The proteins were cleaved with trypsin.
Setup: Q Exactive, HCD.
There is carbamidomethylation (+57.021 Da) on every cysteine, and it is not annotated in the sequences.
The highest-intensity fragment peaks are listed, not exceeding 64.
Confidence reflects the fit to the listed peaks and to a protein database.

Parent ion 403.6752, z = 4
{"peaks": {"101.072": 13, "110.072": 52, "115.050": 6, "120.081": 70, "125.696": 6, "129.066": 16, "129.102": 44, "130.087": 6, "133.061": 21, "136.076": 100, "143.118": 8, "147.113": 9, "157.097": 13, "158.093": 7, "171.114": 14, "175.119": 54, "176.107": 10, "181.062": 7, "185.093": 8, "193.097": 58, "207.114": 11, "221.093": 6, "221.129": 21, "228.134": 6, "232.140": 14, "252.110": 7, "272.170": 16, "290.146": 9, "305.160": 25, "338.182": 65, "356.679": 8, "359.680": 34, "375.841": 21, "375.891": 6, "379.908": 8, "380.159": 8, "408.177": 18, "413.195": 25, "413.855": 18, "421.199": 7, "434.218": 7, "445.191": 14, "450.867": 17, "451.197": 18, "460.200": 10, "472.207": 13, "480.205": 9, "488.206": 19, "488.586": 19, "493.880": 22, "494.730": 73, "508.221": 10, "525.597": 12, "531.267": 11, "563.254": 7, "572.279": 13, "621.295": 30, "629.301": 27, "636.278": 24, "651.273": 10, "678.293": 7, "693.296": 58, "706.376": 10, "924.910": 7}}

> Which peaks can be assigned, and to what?
175.119 = y1; 338.182 = y2; 305.160 = y4^2; 413.195 = y6^2; 494.730 = y7^2; 563.254 = y8^2; 375.841 = y8^3; 413.855 = y9^3; 158.093 = y1-NH3; 101.072 = immonium Q; 110.072 = immonium H; 136.076 = immonium Y

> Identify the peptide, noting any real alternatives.
DQENHYTDRDYR (0.99)

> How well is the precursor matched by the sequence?
The expected m/z is 403.6750, making the error +0.5 ppm.

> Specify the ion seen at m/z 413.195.
The peak at m/z 413.195 is the ion y6^2, which here means the last 6 residues (TDRDYR), charge 2+.

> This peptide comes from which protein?
Nuclear speckle splicing regulatory protein 1 (NSRP1, Q9H0G5), residues 327 to 338.